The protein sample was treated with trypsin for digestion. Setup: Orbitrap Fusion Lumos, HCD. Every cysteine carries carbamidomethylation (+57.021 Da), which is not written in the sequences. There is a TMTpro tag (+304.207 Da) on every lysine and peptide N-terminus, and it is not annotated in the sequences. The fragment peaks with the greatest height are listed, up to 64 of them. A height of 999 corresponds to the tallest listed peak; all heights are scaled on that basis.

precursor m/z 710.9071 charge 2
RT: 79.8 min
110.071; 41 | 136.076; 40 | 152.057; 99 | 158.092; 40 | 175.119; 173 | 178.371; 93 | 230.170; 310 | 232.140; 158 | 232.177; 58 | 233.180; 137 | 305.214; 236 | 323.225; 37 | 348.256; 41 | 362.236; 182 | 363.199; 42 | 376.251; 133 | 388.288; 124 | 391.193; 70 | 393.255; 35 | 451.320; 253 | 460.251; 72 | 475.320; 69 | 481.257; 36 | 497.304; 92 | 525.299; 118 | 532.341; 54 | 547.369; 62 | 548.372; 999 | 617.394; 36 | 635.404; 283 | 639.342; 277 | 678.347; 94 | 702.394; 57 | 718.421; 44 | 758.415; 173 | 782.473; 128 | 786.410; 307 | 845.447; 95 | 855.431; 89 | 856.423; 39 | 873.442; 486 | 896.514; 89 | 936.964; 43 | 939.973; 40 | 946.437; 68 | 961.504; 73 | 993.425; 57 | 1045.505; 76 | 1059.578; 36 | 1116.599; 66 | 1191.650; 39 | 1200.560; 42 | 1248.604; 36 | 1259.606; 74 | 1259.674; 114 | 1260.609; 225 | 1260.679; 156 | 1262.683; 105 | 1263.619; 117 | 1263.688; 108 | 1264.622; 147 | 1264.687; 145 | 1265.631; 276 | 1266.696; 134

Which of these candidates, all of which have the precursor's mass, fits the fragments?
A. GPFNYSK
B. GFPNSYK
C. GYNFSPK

C - GYNFSPK.

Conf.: high, 99%
Peak annotations: 136.08 immonium Y | 305.21 whole tag | 362.24 b1 | 451.32 y1 | 497.30 a2 | 525.30 b2 | 548.37 y2 | 617.39 y3-H2O | 635.40 y3 | 639.34 b3 | 702.39 p-NH3^2+ | 758.42 a4 | 782.47 y4 | 786.41 b4 | 845.45 a5 | 855.43 b5-H2O | 856.42 b5-NH3 | 873.44 b5 | 896.51 y5 | 1059.58 y6